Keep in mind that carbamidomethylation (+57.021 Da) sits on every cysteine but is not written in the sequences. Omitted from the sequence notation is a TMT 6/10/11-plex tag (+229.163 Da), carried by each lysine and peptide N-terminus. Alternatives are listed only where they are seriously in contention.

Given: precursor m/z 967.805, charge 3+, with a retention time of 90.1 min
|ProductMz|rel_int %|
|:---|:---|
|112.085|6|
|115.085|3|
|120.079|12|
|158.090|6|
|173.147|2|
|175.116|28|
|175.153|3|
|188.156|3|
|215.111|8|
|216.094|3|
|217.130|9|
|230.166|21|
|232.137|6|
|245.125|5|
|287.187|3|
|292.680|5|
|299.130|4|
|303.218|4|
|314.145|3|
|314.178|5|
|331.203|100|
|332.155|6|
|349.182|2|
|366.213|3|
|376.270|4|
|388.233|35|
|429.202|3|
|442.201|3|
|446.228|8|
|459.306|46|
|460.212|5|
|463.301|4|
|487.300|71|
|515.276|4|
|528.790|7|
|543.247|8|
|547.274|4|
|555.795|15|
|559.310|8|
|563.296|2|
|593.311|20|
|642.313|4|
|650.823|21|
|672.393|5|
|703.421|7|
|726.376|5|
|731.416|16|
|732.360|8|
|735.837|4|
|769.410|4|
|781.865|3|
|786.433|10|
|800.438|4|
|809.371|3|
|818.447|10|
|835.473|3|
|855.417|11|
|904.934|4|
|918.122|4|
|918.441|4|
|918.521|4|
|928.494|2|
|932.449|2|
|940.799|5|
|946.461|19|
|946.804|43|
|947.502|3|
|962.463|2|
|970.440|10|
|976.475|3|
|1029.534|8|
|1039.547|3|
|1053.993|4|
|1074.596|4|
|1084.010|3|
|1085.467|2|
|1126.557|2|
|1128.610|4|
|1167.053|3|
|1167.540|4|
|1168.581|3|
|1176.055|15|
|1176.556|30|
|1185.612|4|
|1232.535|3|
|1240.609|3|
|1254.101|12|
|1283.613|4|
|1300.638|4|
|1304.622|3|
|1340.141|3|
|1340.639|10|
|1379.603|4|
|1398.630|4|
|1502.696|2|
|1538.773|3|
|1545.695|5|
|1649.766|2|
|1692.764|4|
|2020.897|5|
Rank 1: TGVPFSQM[Oxidation]VFFDDENRNIIDVGR
Confidence: 0.99
Chemical formula: C125[13C]4H198N33[15N]O40S
Calculated mass: 2900.4330 Da
Intensity explained: 64%
Bonds covered: 16 of 22
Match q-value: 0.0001
Neutral mass: 2900.393 Da
Order taken from the database: T1-G2, P4-F5, Q7-M8, V9-F10, F11-D12, N15-R16
Labelled peaks: {"Imm-R-NH3": 112.085, "Imm-F": 120.079, "y1-NH3": 158.090, "y1": 175.116, "y2-NH3": 215.111, "int(SQ)": 216.094, "int(PF-CO)": 217.130, "tag ion": 230.166, "y2": 232.137, "int(PF)": 245.125, "a1": 303.218, "int(PFS-H2O)": 314.145, "y3-NH3": 314.178, "y3": 331.203, "int(PFS)": 332.155, "b2": 388.233, "y4-NH3": 429.202, "y4": 446.228, "a3": 459.306, "int(PFSQ)": 460.212, "b3": 487.300, "y9(2+)": 528.790, "y5": 559.310, "y10(2+)": 593.311, "y11-NH3(2+)": 642.313, "y11(2+)": 650.823, "y6": 672.393, "a5": 703.421, "b5": 731.416, "y7-NH3": 769.410, "y13(2+)": 781.865, "y7": 786.433, "b6-H2O": 800.438, "b6": 818.447, "y15(2+)": 904.934, "b7-H2O": 928.494, "b8-CH4SO": 1029.534, "y9-NH3": 1039.547, "b9-CH4SO": 1128.610, "y10-NH3": 1168.581, "y10": 1185.612, "y11-NH3": 1283.613, "y11": 1300.638, "y12-NH3": 1398.630, "y13-NH3": 1545.695, "y14-NH3": 1692.764}

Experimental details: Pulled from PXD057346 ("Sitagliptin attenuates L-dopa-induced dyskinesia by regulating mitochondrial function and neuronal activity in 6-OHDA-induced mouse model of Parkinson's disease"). Sample species: Mus musculus. The peptides come from proteins digested with trypsin. Which instrument and fragmentation? Orbitrap Exploris 240 and HCD.